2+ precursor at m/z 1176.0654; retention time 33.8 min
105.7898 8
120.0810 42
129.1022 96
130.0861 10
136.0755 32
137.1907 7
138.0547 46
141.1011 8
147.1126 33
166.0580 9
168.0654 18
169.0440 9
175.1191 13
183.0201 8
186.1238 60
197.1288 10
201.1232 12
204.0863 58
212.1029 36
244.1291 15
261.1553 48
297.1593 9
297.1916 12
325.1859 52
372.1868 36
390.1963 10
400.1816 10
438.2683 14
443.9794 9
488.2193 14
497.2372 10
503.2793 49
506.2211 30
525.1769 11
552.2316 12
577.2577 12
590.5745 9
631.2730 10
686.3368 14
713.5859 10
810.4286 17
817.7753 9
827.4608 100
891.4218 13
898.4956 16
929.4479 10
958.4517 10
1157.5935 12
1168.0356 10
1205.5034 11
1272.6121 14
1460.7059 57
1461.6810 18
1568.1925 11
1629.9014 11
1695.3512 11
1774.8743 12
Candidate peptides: {"[Acetyl]-YGKDATNVGDEGGFAPNILENK": "fairly high"}
PTMs: acetylation on the N-terminus
Calculated monoisotopic mass: 2350.1077 Da
Precursor mass error: +3.6 ppm
Bond coverage: 9 of 21
Source protein: Alpha-enolase (ENO1, P06733)
Protein positions: 200-221
Species: Homo sapiens
Order not shown by the fragments: Y1-D4, T6-V8, G9-F14, P16-I18
Marked peaks: 120.08: immonium F, 129.10: y1-H2O, 130.09: y1-NH3, 136.08: immonium Y, 147.11: y1, 186.12: internal GK, 212.10: internal PN, 244.13: y2-NH3, 261.16: y2, 325.19: internal PNI, 372.19: y3-H2O, 390.20: y3, 438.27: internal PNIL, 488.22: b4-H2O, 503.28: y4, 506.22: b4, 577.26: b5, 810.43: y7-NH3, 827.46: y7, 891.42: b8, 898.50: y8, 1460.71: y14, 1774.87: y17

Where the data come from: organism=Homo sapiens. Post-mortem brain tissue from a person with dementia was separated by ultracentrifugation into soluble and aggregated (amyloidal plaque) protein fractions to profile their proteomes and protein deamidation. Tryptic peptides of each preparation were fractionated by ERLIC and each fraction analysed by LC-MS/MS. Experimental condition: run type: fraction series; material: post-mortem brain tissue; clinical group: dementia; fraction: ERLIC fraction 12. enzyme=trypsin. Ions fragmented via HCD.